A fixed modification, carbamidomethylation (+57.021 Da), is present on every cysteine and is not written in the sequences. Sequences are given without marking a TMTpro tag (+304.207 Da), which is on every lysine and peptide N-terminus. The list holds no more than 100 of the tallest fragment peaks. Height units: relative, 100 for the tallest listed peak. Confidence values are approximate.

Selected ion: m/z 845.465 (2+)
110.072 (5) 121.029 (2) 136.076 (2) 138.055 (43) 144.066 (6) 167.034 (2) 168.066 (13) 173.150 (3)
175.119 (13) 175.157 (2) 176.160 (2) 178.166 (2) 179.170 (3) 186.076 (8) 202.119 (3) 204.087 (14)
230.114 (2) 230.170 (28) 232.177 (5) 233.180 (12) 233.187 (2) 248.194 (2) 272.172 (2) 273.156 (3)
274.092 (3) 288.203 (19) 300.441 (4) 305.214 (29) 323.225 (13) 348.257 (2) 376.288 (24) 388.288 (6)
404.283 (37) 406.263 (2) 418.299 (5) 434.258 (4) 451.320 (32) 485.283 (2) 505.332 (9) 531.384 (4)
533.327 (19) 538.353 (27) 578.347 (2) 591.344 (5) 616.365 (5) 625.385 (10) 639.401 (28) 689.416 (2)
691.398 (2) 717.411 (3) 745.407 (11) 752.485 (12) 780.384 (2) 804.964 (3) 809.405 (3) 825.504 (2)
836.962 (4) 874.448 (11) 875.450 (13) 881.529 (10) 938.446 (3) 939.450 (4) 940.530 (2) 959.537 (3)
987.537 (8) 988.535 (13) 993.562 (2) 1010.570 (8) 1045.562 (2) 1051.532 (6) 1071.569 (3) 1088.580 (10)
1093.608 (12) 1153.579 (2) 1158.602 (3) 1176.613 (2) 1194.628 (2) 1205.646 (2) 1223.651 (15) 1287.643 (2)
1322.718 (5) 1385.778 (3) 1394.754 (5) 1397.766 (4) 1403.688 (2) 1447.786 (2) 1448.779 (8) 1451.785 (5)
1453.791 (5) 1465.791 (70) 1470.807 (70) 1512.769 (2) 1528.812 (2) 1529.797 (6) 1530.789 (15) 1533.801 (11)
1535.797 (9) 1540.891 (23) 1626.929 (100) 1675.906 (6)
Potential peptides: {"VEM[Oxidation]EELTSK": "firm"}
Modifications: oxidation on M3 | Chemical formula: C60[13C]14H126N12[15N]4O25S | Calculated monoisotopic mass: 1688.9152 Da | Bond coverage: 8 of 8 | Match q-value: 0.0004 | Protein match: Golgin subfamily A member 4 (GOLGA4, Q13439) | Location: 1872-1880 | Taxon: Homo sapiens | Measured neutral mass: 1688.915 Da | Residues the ladder does not order: none
Labelled peaks: 451.320 (y1), 538.353 (y2), 639.401 (y3), 752.485 (y4), 881.529 (y5), 1010.570 (y6), 404.283 (b1), 533.327 (b2), 809.405 (b4), 938.446 (b5), 1051.532 (b6), 1093.608 (y7-CH4SO), 616.365 (b3-CH4SO), 745.407 (b4-CH4SO), 874.448 (b5-CH4SO), 987.537 (b6-CH4SO), 1088.580 (b7-CH4SO), 376.288 (a1), 505.332 (a2), 305.214 (cleaved tag)

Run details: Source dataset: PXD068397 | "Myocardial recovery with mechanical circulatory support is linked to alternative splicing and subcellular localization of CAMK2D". The sample originates from Homo sapiens. Protease for the digest: trypsin. The mass spectrometer was Q Exactive HF-X. The software merged each recognised isotope cluster into one peak at charge 1.